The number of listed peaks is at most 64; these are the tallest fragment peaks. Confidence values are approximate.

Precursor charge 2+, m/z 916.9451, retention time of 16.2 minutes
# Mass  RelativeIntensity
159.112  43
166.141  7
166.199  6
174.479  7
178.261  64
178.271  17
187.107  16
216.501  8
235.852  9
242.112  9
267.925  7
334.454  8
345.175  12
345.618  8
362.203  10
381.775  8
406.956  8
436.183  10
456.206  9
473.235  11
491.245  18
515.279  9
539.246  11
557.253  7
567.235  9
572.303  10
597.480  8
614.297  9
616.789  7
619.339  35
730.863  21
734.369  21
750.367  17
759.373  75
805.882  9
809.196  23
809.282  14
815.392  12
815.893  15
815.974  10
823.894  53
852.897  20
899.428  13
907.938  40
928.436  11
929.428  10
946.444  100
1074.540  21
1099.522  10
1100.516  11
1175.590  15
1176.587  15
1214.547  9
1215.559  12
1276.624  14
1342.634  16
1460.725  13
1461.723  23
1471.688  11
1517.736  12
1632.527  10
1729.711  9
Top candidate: SVEGPSTTKPDDKEQSK
P(correct): 0.99
Modifications: none
Elemental formula: C75H125N21O32
Explained intensity: 63%
Protein: Microtubule associated protein 6 (MAP6, A0A8I5NZJ8)
Observed mass: 1831.876 Da
Residues whose order the peaks leave open: S1-V2, P5-S6, P10-D11, Q15-K17
Annotated peaks: 946.444 is y8+; 759.373 is y14++; 823.894 is y15++; 159.112 is a2+; 907.938 is precursor-H2O++; 619.339 is y5+; 734.369 is y6+; 1074.540 is y9+; 730.863 is y13++; 491.245 is y4+; 750.367 is y14-H2O++; 187.107 is b2+; 1342.634 is b13+; 1176.587 is y10+ iso1; 1175.590 is y10+; 1276.624 is y11+; 1460.725 is y13+; 1215.559 is b12+ iso1; 1517.736 is y14+; 345.175 is y3-NH3+; 928.436 is y8-H2O+; 539.246 is b6-H2O+; 1471.688 is b14+; 473.235 is y4-H2O+; 362.203 is y3+; 1099.522 is b11+; 515.279 is int PSTTK; 456.206 is int KPDD; 242.112 is int GPS; 1214.547 is b12+; 557.253 is b6+

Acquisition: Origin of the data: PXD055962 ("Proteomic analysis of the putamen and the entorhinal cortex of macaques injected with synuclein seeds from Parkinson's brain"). Putamen and entorhinal cortex patches lysed in RIPA; 5 µg protein short SDS-PAGE, in-gel trypsin digestion, peptide extraction; label-free LC-MS/MS on Orbitrap Fusion Lumos. Recorded for this sample: organism: Papio (baboon). Proteins were subjected to digestion with trypsin. Fragment spectra were generated by HCD and measured on Orbitrap Fusion Lumos.